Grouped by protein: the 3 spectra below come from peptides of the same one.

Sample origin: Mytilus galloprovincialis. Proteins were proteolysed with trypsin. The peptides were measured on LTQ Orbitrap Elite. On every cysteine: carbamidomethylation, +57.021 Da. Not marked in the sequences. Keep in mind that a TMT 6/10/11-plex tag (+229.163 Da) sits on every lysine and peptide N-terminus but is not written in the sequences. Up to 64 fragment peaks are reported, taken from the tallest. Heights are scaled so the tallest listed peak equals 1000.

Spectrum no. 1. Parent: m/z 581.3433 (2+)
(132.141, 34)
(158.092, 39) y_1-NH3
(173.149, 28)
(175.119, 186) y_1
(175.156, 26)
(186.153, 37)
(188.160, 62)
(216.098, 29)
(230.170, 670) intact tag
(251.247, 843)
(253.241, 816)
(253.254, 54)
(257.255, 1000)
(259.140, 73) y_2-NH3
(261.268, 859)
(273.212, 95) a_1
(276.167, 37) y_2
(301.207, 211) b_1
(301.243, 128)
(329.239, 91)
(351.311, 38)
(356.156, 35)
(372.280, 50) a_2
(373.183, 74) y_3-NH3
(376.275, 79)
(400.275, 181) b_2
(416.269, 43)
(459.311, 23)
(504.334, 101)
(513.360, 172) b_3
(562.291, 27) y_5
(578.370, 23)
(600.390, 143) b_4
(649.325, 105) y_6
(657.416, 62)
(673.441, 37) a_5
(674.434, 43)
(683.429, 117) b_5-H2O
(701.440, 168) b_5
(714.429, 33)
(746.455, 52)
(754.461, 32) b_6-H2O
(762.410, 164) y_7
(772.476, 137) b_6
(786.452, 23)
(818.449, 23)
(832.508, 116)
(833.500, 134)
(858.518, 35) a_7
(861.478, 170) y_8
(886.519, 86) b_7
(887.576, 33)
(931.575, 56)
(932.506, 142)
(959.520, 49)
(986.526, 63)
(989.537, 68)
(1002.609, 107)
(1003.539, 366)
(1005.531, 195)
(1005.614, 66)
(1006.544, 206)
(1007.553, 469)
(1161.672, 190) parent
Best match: AVLSTANTR (confidence 99%)

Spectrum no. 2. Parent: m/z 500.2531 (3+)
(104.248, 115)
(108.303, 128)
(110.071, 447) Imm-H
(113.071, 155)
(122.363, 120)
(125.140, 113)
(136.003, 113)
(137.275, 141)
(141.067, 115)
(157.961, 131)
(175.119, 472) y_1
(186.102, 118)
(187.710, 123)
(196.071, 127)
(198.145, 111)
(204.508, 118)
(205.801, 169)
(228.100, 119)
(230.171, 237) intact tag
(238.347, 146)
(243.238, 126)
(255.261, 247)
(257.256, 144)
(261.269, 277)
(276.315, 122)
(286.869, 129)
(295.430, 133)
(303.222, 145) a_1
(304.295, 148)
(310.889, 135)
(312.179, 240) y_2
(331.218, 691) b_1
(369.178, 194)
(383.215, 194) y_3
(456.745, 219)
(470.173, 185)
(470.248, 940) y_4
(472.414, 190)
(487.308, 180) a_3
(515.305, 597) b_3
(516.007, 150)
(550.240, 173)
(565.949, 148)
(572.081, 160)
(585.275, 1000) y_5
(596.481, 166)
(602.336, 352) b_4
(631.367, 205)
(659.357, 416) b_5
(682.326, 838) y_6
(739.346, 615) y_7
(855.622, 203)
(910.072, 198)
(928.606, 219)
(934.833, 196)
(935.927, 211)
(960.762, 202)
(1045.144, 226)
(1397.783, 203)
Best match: TPSSGTGPDSAHR (confidence 99%)

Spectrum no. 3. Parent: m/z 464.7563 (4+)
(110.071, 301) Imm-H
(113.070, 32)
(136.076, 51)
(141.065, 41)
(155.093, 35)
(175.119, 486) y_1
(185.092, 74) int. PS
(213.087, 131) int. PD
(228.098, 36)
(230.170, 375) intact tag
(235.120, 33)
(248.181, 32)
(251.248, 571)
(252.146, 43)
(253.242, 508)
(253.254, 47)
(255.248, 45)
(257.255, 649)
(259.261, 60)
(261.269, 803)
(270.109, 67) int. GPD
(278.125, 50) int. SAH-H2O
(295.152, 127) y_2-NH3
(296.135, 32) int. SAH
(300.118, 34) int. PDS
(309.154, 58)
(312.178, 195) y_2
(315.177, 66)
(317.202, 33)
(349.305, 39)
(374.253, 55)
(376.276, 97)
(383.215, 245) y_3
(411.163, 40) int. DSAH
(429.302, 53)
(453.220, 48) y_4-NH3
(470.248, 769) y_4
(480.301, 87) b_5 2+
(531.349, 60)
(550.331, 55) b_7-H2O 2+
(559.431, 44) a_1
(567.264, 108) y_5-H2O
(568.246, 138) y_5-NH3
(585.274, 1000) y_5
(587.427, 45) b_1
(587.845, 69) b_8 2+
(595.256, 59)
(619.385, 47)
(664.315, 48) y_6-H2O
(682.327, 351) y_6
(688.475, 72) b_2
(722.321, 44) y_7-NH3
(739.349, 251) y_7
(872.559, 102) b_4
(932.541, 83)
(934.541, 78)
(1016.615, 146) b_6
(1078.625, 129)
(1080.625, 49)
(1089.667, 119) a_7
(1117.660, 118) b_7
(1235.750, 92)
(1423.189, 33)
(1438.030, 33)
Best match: KTPSSGTGPDSAHR (confidence 99%)

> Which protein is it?
Metalloendopeptidase (MGAL_10B067281, A0A8B6BG18).

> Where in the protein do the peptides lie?
KTPSSGTGPDSAHR (372-385), TPSSGTGPDSAHR (373-385), AVLSTANTR (824-832).

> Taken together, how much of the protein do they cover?
23/919 residues (3%).